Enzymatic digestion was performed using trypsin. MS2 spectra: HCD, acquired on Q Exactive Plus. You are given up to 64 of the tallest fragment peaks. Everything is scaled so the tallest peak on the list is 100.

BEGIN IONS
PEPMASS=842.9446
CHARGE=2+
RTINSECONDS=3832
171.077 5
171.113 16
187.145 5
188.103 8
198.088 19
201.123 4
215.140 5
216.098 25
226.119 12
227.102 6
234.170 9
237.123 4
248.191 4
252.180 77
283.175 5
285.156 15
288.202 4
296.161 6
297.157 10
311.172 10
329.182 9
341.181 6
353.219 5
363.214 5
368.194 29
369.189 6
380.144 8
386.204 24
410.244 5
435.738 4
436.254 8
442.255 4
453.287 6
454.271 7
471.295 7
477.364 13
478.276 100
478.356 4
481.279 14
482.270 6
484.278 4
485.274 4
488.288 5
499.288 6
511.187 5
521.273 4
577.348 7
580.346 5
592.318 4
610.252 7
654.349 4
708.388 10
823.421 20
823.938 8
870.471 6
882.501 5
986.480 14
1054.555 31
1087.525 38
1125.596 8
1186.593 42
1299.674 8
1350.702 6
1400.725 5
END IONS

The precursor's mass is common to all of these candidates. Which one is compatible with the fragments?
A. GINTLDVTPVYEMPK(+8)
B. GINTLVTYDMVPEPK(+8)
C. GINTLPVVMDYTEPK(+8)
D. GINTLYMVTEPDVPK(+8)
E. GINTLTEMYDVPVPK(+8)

Answer B: GINTLVTYDMVPEPK(+8). b and y ions that find a matching peak: 8 for A, 14 for B, 9 for C, 8 for D and 8 for E.

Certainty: secure
Fragment assignments: b2 171.113, int(TL-CO) 187.145, int(NT-CO) 188.103, int(NT-H2O) 198.088, int(VT) 201.123, int(TL) 215.140, int(NT) 216.098, int(PE) 227.102, y2-H2O 234.170, y2 252.180, b3 285.156, int(INT-H2O) 311.172, int(INT) 329.182, y3-H2O 363.214, b4-H2O 368.194, int(TYD) 380.144, b4 386.204, a5 471.295, y4 478.276, b5-H2O 481.279, b5 499.288, int(TYDM) 511.187, y5 577.348, b6-H2O 580.346, y6 708.388, y7 823.421, y8 986.480, y9 1087.525, y10 1186.593, y11 1299.674, y12 1400.725